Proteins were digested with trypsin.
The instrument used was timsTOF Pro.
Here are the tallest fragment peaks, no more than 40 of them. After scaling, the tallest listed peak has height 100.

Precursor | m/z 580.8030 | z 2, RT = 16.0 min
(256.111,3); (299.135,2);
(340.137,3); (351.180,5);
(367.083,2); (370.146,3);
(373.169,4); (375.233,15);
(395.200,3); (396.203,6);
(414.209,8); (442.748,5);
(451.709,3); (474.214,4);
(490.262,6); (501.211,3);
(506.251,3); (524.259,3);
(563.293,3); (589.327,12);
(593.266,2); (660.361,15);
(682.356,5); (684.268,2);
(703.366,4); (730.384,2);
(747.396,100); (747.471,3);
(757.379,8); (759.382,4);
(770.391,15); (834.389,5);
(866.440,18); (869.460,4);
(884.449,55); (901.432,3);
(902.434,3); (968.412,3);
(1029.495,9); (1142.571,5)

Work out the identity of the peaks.
375.233 y3 +TVR
490.262 y4 +D
589.327 y5 +V
660.361 y6 +A
747.396 y7 +S
884.449 y8 +H
524.259 y9^2+ +Y
414.209 b3 +LYH
866.440 y8-18
1029.495 y9-18
396.203 b3-18
373.169 int SAVD
395.200 int HSAV

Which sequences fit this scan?
LYHSAVDTVR, 99%

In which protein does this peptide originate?
ferroxidase (A0A8C9YLB9, Sander lucioperca), residues 505 to 514; it is shared, with other genes numbering 6.

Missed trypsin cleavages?
No missed cleavages.